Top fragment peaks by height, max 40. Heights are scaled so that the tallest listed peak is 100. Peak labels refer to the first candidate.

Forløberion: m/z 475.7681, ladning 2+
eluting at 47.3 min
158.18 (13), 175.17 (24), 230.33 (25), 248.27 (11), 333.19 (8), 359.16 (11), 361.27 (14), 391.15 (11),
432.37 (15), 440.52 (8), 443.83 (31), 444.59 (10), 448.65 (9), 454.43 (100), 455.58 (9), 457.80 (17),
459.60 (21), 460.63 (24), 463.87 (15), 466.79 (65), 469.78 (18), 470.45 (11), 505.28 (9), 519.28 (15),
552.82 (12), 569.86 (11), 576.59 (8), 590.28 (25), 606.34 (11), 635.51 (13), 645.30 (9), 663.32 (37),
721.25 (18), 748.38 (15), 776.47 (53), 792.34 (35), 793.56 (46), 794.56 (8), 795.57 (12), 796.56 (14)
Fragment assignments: {"y1-NH3": 158.18, "y1": 175.17, "a1": 333.19, "b1": 361.27, "b2 or y4": 432.37, "precursor-H2O^2+": 466.79, "b3 or y5": 519.28, "y6": 590.28, "b4": 606.34, "b5-H2O": 645.30, "b5": 663.32, "b6": 776.47}
Best candidate: (tmt)-MASSGLR
Estimated confidence: 0.98
Modified residues: a TMT 6/10/11-plex tag on the N-terminus; Molecular formula: C36[13C]4H72N11[15N]O12S; Calculated mass: 949.5218 Da; Error: -0.2 ppm; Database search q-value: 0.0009; Taxon: Paratrimastix pyriformis; Precursor neutral mass: 949.522 Da; Stretches of unproven order: A2-S4

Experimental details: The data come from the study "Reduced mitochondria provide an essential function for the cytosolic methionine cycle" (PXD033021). Sample source (organism): Paratrimastix pyriformis. Digestion of the proteins employed trypsin. MS instrument: Orbitrap Fusion | fragmentation: CID. Fragment m/z values are accurate only to about 0.5.